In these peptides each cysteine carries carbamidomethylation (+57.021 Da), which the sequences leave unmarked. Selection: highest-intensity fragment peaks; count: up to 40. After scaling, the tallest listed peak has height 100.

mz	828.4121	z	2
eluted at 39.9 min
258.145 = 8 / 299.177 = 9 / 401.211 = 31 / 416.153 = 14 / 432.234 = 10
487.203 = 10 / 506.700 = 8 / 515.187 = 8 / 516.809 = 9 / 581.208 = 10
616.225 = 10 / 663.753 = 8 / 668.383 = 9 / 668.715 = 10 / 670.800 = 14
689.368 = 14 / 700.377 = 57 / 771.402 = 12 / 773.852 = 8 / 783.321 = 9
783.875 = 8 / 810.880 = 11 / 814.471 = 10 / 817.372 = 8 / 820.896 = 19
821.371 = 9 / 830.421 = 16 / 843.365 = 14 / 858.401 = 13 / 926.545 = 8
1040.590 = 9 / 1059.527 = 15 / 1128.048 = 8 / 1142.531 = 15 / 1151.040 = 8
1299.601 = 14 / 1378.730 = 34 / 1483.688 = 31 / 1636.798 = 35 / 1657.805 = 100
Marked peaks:
401.21,y(3)
700.38,y(5)
926.55,y(7)
1040.59,y(8)
689.37,y(11)²⁺
416.15,b(3)
487.20,b(4)
616.23,b(5)
843.37,b(7)
1142.53,b(9)
Likeliest peptide: DYHAENLIWLPER
Reliability: very high
Alternative assignments: nothing close
PTMs: none
Elemental formula: C76H110N20O22
Monoisotopic mass: 1654.8104 Da
Precursor error: -0.4 ppm
Backbone bonds with an ion: 9 of 12
Source protein: N-acetylmuramate/N-acetylglucosamine kinase (amgK, Q9A2M2)
Residues: 225-237
Measured neutral mass: 1654.810 Da

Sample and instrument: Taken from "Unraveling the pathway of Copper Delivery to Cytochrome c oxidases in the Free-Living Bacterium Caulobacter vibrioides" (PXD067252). Source species: Caulobacter vibrioides NA1000. Sample details: strain: NA1000; material: whole cells. Protease used: trypsin. Mass spectrometer used: timsTOF Pro.